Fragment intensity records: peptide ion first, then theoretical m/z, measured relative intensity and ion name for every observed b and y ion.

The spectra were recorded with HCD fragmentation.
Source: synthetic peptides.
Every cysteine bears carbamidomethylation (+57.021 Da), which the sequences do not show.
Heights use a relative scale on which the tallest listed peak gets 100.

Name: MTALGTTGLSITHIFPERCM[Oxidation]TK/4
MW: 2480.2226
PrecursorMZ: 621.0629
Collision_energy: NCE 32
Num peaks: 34
147.11 24 y1
233.10 56 b2
304.13 35 b3
313.15 5 y7³⁺
417.22 6 b4
469.22 8 y7²⁺
542.75 8 y8²⁺
545.94 14 y13³⁺
583.63 7 y14³⁺
599.29 14 y9²⁺
602.64 12 y15³⁺
636.32 33 y16³⁺
667.82 28 y10²⁺
670.00 7 y17³⁺
689.01 8 y18³⁺
696.35 4 b19³⁺
699.38 8 b14²⁺
711.33 7 y5
718.34 46 y11²⁺
745.36 5 b20³⁺
750.39 6 y20³⁺
774.89 24 y12²⁺
818.40 100 y13²⁺
846.44 5 b9
874.94 32 y14²⁺
903.46 95 y15²⁺
937.42 44 y7
953.98 56 y16²⁺
1004.50 19 y17²⁺
1033.01 70 y18²⁺
1084.49 48 y8
1089.56 9 y19²⁺
1197.58 15 y9
1334.63 8 y10

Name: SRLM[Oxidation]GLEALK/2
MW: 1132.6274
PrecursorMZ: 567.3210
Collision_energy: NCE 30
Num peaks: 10
147.11 100 y1
260.20 33 y2
331.23 25 y3
402.21 17 b7²⁺
437.73 17 b8²⁺
494.27 8 b9²⁺
674.37 17 b6
803.41 58 b7
874.45 92 b8
987.53 67 b9

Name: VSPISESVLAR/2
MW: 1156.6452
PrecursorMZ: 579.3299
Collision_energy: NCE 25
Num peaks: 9
187.11 4 b2
397.24 1 b4
486.28 100 y9²⁺
529.80 8 y10²⁺
545.34 3 y5
674.38 3 y6
761.42 16 y7
874.50 3 y8
971.55 8 y9

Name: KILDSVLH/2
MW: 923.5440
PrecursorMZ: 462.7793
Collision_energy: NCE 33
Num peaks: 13
156.08 100 y1
242.19 6 b2
269.16 30 y2
355.27 2 b3
368.23 2 y3
455.26 9 y4
470.30 2 b4
557.33 2 b5
570.29 11 y5
656.40 4 b6
683.37 35 y6
769.48 4 b7
796.46 12 y7

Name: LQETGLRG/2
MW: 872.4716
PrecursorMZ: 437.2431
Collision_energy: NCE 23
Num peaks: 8
232.14 3 y2
242.15 41 b2
371.19 6 b3
380.70 18 y7²⁺
402.25 8 y4
503.29 21 y5
632.34 100 y6
760.39 14 y7

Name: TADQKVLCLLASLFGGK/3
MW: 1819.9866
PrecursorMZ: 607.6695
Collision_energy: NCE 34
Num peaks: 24
147.11 37 y1
173.09 31 b2
204.13 11 y2
261.16 37 y3
288.12 8 b3
408.22 45 y4
458.73 17 b8²⁺
515.27 11 b9²⁺
521.31 18 y5
544.27 6 b5
608.34 100 y6
643.34 17 b6
679.38 98 y7
703.42 6 y13²⁺
756.43 11 b7
767.44 8 y14²⁺
792.46 45 y8
824.96 8 y15²⁺
905.55 15 y9
916.46 19 b8
1029.54 22 b9
1065.58 12 y10
1178.66 13 y11
1277.73 7 y12

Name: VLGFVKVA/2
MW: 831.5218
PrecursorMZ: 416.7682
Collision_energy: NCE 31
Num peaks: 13
189.12 9 y2
213.16 62 b2
270.18 15 b3
282.18 4 y5²⁺
317.22 100 y3
367.23 4 y7²⁺
416.29 30 y4
417.25 19 b4
516.32 2 b5
563.36 13 y5
620.38 77 y6
644.41 30 b6
733.46 19 y7

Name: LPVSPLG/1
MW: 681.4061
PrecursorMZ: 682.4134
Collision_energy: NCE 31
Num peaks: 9
189.12 10 y2
211.14 54 b2
286.18 100 y3
310.21 16 b3
373.21 62 y4
397.24 61 b4
494.30 10 b5
569.33 25 y6
607.38 10 b6

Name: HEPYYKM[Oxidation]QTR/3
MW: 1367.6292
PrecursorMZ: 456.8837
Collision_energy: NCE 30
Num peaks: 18
175.12 12 y1
267.11 100 b2
276.13 4 y4²⁺
276.17 8 y2
340.18 8 y5²⁺
364.16 2 b3
404.23 26 y3
421.71 10 y6²⁺
503.24 9 y7²⁺
527.22 31 b4
551.26 39 y4
551.77 69 y8²⁺
616.29 4 y9²⁺
679.36 16 y5
690.29 18 b5
818.38 5 b6
842.42 14 y6
1005.48 4 y7

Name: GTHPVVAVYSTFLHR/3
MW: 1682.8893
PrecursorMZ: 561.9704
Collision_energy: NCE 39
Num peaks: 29
156.59 3 y2²⁺
159.08 3 b2
175.12 88 y1
213.13 3 y3²⁺
286.67 7 y4²⁺
296.14 64 b3
312.18 45 y2
331.68 5 b7²⁺
337.19 7 y5²⁺
380.71 6 y6²⁺
381.22 3 b8²⁺
393.19 7 b4
425.26 56 y3
462.24 5 y7²⁺
492.26 31 b5
547.29 3 y9²⁺
572.33 65 y4
591.32 40 b6
646.36 2 y11²⁺
662.36 95 b7
673.38 53 y5
760.41 100 y6
761.43 74 b8
923.47 62 y7
924.49 26 b9
1022.54 12 y8
1093.58 11 y9
1192.65 9 y10
1291.72 2 y11

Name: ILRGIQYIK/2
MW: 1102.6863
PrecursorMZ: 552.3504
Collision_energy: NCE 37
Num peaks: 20
147.11 59 y1
227.18 3 b2
260.20 22 y2
276.16 1 y4²⁺
277.19 1 b5²⁺
341.22 16 b6²⁺
383.28 8 b3
422.76 4 b7²⁺
423.26 11 y3
440.30 4 b4
495.81 2 y8²⁺
551.32 9 y4
553.38 19 b5
664.40 4 y5
681.44 100 b6
721.42 3 y6
844.50 92 b7
877.53 2 y7
957.59 14 b8
990.61 2 y8